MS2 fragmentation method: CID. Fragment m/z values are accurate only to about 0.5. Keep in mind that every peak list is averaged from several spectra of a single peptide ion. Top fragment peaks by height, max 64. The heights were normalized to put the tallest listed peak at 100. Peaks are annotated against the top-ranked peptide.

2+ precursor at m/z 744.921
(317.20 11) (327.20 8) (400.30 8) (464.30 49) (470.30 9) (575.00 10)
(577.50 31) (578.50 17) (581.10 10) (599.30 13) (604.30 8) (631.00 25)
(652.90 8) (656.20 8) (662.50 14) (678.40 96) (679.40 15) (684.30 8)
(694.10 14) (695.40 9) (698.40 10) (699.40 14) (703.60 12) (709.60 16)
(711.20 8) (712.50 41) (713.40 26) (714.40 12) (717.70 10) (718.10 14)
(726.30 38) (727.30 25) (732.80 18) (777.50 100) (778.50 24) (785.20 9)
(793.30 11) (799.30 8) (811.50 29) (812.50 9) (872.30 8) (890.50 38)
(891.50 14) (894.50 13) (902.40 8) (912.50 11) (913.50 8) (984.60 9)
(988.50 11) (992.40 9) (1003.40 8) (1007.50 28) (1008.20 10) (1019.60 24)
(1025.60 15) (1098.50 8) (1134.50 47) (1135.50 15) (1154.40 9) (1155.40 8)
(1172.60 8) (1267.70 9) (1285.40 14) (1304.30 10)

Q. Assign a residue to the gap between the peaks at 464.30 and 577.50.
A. The match is leucine or isoleucine (L/I): gap 113.20, residue mass 113.08.

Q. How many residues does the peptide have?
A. Peptide length = 14 residues.

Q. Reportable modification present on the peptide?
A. Yes - oxidation on M11.

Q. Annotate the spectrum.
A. 317.20 (y3 +IGK), 464.30 (y4 +M(ox)), 577.50 (y5 +I), 678.40 (y6 +T), 777.50 (y7 +V), 890.50 (y8 +I), 1019.60 (y9 +E), 1134.50 (y10 +D), 652.90 (y12++ +GL), 470.30 (b5), 599.30 (b6 +E), 712.50 (b7 +I), 811.50 (b8 +V), 912.50 (b9 +T), 1025.60 (b10 +I), 1172.60 (b11 +M(ox)), 894.50 (b9-H2O), 1007.50 (b10-H2O), 1267.70 (b12-H2O), 327.20 (a4), 679.40 (y6 iso1), 778.50 (y7 iso1), 812.50 (b8 iso1), 891.50 (y8 iso1), 913.50 (b9 iso1), 1135.50 (y10 iso1)

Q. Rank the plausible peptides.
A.
- LAGLDEIVTIM(ox)IGK [0.99]

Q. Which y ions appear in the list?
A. y3, y4, y5, y6, y7, y8, y9, y10 and y12.

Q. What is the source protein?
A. Probable catechol O-methyltransferase 1 (SPBC119.03, O42898), residues 121 to 134.

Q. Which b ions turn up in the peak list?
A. b5, b6, b7, b8, b9, b10 and b11.

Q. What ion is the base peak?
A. Peak at m/z 777.50, assigned y7: the last 7 residues (VTIMIGK), charge 1+.